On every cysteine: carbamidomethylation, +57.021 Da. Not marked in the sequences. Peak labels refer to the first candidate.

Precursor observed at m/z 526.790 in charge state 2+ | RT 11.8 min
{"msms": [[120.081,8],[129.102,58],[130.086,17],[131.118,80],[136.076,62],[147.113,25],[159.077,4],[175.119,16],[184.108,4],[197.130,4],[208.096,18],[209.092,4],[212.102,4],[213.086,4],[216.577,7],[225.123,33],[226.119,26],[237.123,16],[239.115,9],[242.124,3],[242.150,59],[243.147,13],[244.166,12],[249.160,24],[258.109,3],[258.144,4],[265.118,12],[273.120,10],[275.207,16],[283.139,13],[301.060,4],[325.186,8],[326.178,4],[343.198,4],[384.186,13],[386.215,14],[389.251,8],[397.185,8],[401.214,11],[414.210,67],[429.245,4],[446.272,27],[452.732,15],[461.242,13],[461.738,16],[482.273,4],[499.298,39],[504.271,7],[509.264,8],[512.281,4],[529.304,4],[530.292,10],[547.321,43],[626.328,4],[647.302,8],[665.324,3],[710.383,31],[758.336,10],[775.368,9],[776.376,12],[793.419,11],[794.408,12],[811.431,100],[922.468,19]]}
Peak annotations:
mz,ion
147.11,y1
275.21,y2
389.25,y3
446.27,y4
547.32,y5
710.38,y6
811.43,y7
242.15,b2
343.20,b3
129.10,y1-H2O
130.09,y1-NH3
429.25,y4-NH3
529.30,y5-H2O
530.29,y5-NH3
793.42,y7-H2O
794.41,y7-NH3
922.47,y8-NH3
461.24,y8-H2O++
461.74,y8-NH3++
225.12,b2-NH3
325.19,b3-H2O
647.30,b6-NH3
159.08,int TG
237.12,int TY-CO
243.15,int NK
265.12,int TY
273.12,int TGN
401.21,int TGNK
136.08,imm Y
Top candidate: LQTYTGNKK
Conf.: very strong
PTMs: none
Share of listed intensity explained: 58%
Bonds covered: 7 of 8
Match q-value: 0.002
Termini: one end was not made by the enzyme
Stretches of unproven order: L1-Q2

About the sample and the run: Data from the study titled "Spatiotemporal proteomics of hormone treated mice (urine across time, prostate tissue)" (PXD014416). The sample material stems from Mus musculus. Proteolysis was carried out with trypsin. Mass spectrometer Q Exactive, fragmentation HCD.